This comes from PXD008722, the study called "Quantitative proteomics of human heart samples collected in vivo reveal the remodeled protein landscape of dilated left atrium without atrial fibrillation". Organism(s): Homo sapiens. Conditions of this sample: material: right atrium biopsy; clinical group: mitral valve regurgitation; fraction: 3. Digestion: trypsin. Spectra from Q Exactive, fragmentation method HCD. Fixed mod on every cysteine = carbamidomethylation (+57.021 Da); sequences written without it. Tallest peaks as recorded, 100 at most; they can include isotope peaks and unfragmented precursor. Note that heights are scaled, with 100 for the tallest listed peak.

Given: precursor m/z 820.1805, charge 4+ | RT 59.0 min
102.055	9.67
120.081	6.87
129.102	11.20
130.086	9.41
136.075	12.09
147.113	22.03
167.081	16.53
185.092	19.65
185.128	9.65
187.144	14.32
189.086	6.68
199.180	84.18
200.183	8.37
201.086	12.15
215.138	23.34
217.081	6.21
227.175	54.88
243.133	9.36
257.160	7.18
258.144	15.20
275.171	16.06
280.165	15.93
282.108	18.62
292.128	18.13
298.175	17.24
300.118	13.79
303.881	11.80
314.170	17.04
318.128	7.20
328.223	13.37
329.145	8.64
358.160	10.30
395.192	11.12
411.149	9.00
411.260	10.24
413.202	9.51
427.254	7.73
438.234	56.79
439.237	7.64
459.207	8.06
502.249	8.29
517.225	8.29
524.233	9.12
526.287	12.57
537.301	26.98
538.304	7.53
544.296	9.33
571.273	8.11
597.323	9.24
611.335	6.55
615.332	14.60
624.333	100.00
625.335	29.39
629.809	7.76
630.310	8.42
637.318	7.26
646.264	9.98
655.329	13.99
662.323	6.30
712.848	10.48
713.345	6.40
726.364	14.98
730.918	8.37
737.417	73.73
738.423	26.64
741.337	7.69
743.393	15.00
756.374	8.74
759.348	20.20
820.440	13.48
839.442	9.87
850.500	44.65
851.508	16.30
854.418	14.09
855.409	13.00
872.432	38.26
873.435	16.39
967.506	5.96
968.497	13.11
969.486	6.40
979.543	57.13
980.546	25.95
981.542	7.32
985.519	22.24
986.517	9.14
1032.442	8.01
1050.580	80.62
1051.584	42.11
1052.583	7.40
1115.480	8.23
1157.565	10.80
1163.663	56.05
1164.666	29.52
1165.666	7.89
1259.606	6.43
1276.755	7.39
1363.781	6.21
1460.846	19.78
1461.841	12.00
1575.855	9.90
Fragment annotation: 102.055 is imm. E | 129.102 is y1-H2O | 130.086 is y1-NH3 | 136.075 is imm. Y | 147.113 is y1 | 167.081 is PS-H2O internal | 185.092 is PS internal | 185.128 is IA internal | 187.144 is IT-CO internal | 189.086 is TS internal | 199.180 is a2 | 200.183 is a2 13C | 201.086 is EA internal | 215.138 is IT internal | 217.081 is SE internal | 227.175 is b2 | 243.133 is EL internal | 257.160 is y2-H2O | 258.144 is y2-NH3 | 275.171 is y2 | 280.165 is PSI-H2O internal | 282.108 is DPS-H2O internal | 292.128 is YQ internal | 298.175 is PSI internal | 300.118 is DPS internal | 314.170 is IAE internal | 318.128 is TSE internal | 328.223 is b3 | 329.145 is EAQ internal | 358.160 is LED internal | 411.260 is PSII internal | 413.202 is DPSI internal | 427.254 is IIAE internal | 438.234 is y3 | 439.237 is y3 13C | 459.207 is TLED internal | 526.287 is b5-H2O | 537.301 is y4 | 538.304 is y4 13C | 544.296 is b5 | 597.323 is b6-H2O | 611.335 is PSIIAE internal | 615.332 is b6 | 624.333 is y5 | 625.335 is y5 13C | 726.364 is b7-NH3 | 730.918 is y13^2 | 737.417 is y6 | 738.423 is y6 13C | 743.393 is b7 | 850.500 is y7 | 851.508 is y7 13C | 854.418 is b8-H2O | 855.409 is b8-NH3 | 872.432 is b8 | 873.435 is b8 13C | 967.506 is b9-H2O | 968.497 is b9-NH3 | 979.543 is y8 | 980.546 is y8 13C | 981.542 is y8 13C2 | 985.519 is b9 | 986.517 is b9 13C | 1050.580 is y9 | 1051.584 is y9 13C | 1052.583 is y9 13C2 | 1157.565 is b11 | 1163.663 is y10 | 1164.666 is y10 13C | 1165.666 is y10 13C2 | 1276.755 is y11 | 1363.781 is y12 | 1575.855 is y14
Assignment: IITSEAQELGDTTTLEDPSIIAEILSVYQK
Match probability: 99%
Modifications: none
Elemental formula: C144H237N33O53
Explained intensity: 85%
Protein match: Acetyl-coenzyme A synthetase 2-like, mitochondrial (ACSS1, Q9NUB1)
Residues: 651-680
Protein's organism: Homo sapiens
Order taken from the database: S4-E5, G10-D11, T12-E16